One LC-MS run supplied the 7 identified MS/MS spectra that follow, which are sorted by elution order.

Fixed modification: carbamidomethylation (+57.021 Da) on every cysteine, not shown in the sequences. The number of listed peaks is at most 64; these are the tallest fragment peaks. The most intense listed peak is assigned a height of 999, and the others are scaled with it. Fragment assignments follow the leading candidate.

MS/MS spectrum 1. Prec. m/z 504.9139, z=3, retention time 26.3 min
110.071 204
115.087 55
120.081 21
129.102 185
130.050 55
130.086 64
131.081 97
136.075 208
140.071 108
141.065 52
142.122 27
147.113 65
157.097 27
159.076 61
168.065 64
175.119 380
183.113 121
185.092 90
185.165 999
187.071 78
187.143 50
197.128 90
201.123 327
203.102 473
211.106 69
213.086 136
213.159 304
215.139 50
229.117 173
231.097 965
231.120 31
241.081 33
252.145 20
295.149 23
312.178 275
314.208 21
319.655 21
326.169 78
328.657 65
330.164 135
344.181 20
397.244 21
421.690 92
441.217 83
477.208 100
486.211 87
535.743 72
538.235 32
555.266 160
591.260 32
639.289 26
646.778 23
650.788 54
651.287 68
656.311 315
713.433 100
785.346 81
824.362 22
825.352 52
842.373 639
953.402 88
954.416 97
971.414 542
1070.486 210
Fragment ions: y1 +R 175.119, y2 +H 312.178, y3 +E 441.217, y4 +N 555.266, y5 +T 656.311, y5++ 328.657, y6 +E 785.346, y7 +G 842.373, y7++ 421.690, y8 +E 971.414, y8++ 486.211, y9 +V 1070.486, y9++ 535.743, y11++ +TE 650.788, b2 +VL 213.159, b3 +T 314.208, y2-NH3 295.149, y4-NH3 538.235, y5-NH3 639.289, y5-H2O++ 319.655, y7-H2O 824.362, y7-NH3 825.352, y8-H2O 953.402, y8-H2O++ 477.208, y10-H2O++ 591.260, a2 185.165, int. EG-CO 159.076, int. EG 187.071, int. LT-CO 187.143, int. LT-H2O 197.128, int. EV-CO 201.123, int. TE-CO 203.102, int. EV-H2O 211.106, int. TE-H2O 213.086, int. LT 215.139, int. EV 229.117, int. TE 231.097, int. LTE-H2O 326.169, int. TEV 330.164, int. LTE 344.181, imm. H 110.071, y11++ 13C 651.287
Match: VLTEVEGETNEHR, probability 0.99
Explained intensity: 83%

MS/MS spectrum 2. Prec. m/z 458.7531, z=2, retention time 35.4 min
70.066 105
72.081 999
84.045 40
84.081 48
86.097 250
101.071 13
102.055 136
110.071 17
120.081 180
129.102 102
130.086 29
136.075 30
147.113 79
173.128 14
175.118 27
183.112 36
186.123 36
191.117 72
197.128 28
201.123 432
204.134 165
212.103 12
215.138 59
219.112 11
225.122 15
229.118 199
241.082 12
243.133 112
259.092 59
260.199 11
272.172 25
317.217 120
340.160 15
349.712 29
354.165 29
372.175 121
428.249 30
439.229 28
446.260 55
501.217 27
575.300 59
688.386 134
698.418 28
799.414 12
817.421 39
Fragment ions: y1 +K 147.113, y2 +G 204.134, y3 +I 317.217, y4 +E 446.260, y5 +E 575.300, y6 +L 688.386, y7 +E 817.421, b2 +VE 229.118, y1-H2O 129.102, y1-NH3 130.086, y2-H2O 186.123, y4-H2O 428.249, y7-H2O 799.414, a2 201.123, int. EL-CO 215.138, int. EL-H2O 225.122, int. EE-H2O 241.082, int. EL 243.133, int. EE 259.092, int. ELE-H2O 354.165, int. ELE 372.175, int. ELEE 501.217, imm. V 72.081, imm. E-H2O 84.045, imm. K-NH3 84.081, imm. L/I 86.097, imm. E 102.055
Match: VELEEIGK, probability 0.99
Explained intensity: 83%

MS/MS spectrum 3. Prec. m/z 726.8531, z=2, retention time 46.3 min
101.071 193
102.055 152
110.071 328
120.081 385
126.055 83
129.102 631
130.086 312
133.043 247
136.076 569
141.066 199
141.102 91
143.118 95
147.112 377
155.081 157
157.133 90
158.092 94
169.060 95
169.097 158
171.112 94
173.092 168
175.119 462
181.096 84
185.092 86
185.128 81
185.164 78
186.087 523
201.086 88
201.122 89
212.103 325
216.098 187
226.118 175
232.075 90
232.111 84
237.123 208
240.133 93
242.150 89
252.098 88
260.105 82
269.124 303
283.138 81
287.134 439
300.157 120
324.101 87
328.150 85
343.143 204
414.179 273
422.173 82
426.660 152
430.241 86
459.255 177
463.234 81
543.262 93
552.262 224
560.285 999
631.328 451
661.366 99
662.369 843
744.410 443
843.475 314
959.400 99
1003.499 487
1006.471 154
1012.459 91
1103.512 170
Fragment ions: y1 +K 147.112, y4 +NMA 463.234, y5 +P 560.285, y6 +A 631.328, y7 +I 744.410, y8 +V 843.475, y9 +C 1003.499, b2 +AN 186.087, b3 +T 287.134, y1-H2O 129.102, y1-NH3 130.086, y2-NH3 201.122, y5-NH3 543.262, b2-NH3 169.060, b3-H2O 269.124, a2 158.092, int. AP-CO 141.102, int. IA-CO 157.133, int. AP 169.097, int. IA 185.128, int. PN 212.103, int. NT 216.098, int. CV-CO 232.111, int. CV 260.105, int. APN 283.138, int. YC 324.101, int. PNM 343.143, int. APNM 414.179, imm. C(cam) 133.043, imm. Y 136.076
Match: ANTYCVIAPNMAK, probability 0.99
Explained intensity: 59%

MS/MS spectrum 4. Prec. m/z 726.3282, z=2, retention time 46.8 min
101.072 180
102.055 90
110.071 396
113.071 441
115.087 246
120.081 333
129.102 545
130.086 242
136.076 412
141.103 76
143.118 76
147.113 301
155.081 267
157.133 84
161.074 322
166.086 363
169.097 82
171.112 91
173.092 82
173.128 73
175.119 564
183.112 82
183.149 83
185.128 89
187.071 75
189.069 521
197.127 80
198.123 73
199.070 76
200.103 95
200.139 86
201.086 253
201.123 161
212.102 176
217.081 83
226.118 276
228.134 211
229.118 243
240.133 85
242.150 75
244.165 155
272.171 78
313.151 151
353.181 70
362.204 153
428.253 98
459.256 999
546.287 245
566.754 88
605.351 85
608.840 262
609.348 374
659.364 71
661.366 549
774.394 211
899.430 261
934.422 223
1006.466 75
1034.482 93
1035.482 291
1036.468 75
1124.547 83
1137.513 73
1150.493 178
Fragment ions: y1 +K 147.113, y4 +GGT 362.204, y5 +P 459.256, y6 +S 546.287, y7 +L 659.364, y8 +D 774.394, y9 +C 934.422, y10 +T 1035.482, y11 +D 1150.493, b2 +GM 189.069, y1-H2O 129.102, y1-NH3 130.086, y11-H2O++ 566.754, a2 161.074, int. PGG 212.102, int. PGGT 313.151
Match: GMLDTCDLSPGGTK, probability 0.99
Explained intensity: 36%

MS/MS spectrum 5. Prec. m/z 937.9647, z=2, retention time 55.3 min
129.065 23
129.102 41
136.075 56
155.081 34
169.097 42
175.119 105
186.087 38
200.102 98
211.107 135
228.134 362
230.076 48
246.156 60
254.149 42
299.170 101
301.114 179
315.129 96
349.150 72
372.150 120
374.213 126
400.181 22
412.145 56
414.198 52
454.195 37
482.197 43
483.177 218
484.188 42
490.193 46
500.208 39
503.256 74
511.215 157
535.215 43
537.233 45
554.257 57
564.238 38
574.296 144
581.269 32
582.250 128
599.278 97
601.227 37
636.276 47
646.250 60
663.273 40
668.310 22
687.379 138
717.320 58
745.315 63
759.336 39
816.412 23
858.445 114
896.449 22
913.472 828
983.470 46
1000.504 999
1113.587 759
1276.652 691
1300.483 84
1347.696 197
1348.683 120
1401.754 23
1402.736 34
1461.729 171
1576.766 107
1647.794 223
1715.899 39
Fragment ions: y1 +R 175.119, y2 +A 246.156, y3 +Q 374.213, y4 +E 503.256, y5 +A 574.296, y6 +L 687.379, y7 +E 816.412, y8 +P 913.472, y9 +S 1000.504, y10 +L 1113.587, y11 +Y 1276.652, y12 +A 1347.696, y13 +N 1461.729, y14 +D 1576.766, y15 +A 1647.794, b2 +VQ 228.134, b3 +A 299.170, b4 +D 414.198, b6 +NA 599.278, y8-NH3 896.449, y9-NH3 983.470, b2-NH3 211.107, b5-NH3 511.215, b6-H2O 581.269, b6-NH3 582.250, b7-NH3 745.315, int. NA 186.087, int. QA 200.102, int. DN 230.076, int. ADN 301.114, int. QAD 315.129, int. NAY 349.150, int. ADNA 372.150, int. AEQA 400.181, imm. Y 136.075
Match: VQADNAYLSPELAEQAR, probability 0.99
Explained intensity: 81%

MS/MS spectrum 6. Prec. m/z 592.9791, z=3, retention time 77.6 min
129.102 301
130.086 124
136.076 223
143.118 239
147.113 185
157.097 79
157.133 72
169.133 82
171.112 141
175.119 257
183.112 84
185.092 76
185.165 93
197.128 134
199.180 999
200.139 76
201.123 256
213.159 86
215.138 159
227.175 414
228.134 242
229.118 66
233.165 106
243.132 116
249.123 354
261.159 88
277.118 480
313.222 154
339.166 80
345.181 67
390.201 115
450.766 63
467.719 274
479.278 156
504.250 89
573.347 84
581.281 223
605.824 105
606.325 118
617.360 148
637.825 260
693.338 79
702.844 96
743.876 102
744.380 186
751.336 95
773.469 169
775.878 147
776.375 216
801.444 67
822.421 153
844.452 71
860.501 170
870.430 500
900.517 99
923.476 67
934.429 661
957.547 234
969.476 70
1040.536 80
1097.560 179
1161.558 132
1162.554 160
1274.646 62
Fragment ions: y1 +K 147.113, y7 934.429, y7++ 467.719, y10 +GGI 1161.558, y10++ 581.281, y11 +L 1274.646, y11++ 637.825, y13++ +FE 775.878, b2 +LL 227.175, y1-H2O 129.102, y1-NH3 130.086, y7-CH4SO 870.430, y9-CH4SO 1040.536, y10-CH4SO 1097.560, y11-CH4SO++ 605.824, y12-H2O++ 693.338, y13-CH4SO++ 743.876, a2 199.180, int. LGG 228.134, int. LFE 390.201, y11-CH4SO++ 13C 606.325, y13++ 13C 776.375, y10 13C 1162.554
Match: LLFELGGIPEREM[Oxidation]EK, probability 0.90
Explained intensity: 50%

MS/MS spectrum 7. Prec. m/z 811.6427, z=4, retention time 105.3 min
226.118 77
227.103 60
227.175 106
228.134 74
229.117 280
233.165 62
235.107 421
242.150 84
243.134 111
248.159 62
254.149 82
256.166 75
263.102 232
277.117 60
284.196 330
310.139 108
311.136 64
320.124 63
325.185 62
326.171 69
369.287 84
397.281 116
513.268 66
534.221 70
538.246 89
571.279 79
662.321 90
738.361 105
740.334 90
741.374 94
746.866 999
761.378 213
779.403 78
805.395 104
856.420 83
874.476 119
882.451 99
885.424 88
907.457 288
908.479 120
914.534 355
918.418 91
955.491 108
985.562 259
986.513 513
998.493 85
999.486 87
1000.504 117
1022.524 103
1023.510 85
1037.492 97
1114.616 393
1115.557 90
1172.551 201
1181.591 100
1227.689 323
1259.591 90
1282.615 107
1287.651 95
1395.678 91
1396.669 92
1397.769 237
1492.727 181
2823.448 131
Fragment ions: y5 571.279, y8 +DGI 856.420, y9 +V 955.491, y13 1395.678, y14 +P 1492.727, y14++ 746.866, b3 +GFD 320.124, b5 +DV 534.221, b9 918.418, y14-NH3++ 738.361, y27-NH3++ 1396.669, int. ALG 242.150, int. VLA 284.196, int. PPD 310.139, int. PDL 326.171
Match: GFDDVLAEAQALGYAETPPDLDVDGIDTAHK, probability 0.90
Explained intensity: 27%

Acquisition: The sample originates from Phaeocystis antarctica. The digestion used trypsin. Note that the instrument was Q Exactive.